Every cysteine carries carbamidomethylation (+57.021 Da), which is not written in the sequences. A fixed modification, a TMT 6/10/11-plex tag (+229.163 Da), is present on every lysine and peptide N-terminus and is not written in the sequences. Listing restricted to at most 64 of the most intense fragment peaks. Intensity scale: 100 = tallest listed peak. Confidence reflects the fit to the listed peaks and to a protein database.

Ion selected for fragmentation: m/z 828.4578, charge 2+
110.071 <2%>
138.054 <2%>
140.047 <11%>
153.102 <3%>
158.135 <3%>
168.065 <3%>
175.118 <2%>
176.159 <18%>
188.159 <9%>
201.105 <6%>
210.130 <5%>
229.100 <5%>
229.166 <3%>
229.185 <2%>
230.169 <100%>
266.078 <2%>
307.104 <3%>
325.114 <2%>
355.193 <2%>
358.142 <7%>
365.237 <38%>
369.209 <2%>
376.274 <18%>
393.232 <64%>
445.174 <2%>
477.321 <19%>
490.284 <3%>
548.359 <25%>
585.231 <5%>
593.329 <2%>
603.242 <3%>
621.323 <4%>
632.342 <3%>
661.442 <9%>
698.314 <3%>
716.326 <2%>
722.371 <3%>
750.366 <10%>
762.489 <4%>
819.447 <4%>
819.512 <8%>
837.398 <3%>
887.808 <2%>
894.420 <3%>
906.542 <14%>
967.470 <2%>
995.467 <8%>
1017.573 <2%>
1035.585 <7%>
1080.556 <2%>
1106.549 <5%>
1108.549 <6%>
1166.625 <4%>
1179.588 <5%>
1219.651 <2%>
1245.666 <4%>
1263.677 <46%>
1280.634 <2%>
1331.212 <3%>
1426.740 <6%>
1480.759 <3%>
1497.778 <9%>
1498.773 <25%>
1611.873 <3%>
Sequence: YPMESGTIATK
Posterior probability: 0.99
Modifications: only the fixed ones
Molecular formula: C68[13C]8H124N14[15N]2O22S
Precursor mass error: +0.3 ppm
Share of listed intensity explained: 76%
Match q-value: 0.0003
From protein: AP-2 complex subunit alpha (NEMVEDRAFT_v1g236331, A7RH33)
Species: Nematostella vectensis
Observed mass: 1654.901 Da
Order taken from the database: none
Identified fragments:
230.17: cleaved tag
393.23: b1
1263.68: y10
365.24: a1
548.36: y3
477.32: y2
376.27: y1
906.54: y7
750.37: b4
661.44: y4
995.47: b7
819.51: y6
358.14: internal PME
1035.59: y8
1108.55: b8
201.11: internal PM-CO
1179.59: b9
229.10: internal PM
621.32: b3
819.45: prec-H2O(2+)
1245.67: y10-H2O
1166.63: y9
762.49: y5
632.34: y10(2+)
490.28: b2
837.40: b5
722.37: a4
894.42: b6
603.24: internal PMESGT
1280.63: b10
445.17: internal PMES
967.47: a7
1017.57: y8-H2O
593.33: a3
1080.56: a8

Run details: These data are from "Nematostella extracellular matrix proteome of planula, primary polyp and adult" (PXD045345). Source species: Nematostella vectensis. The sample: material: decellularized mesoglea (extracellular matrix). Digestion was done with trypsin. Recorded on Q Exactive.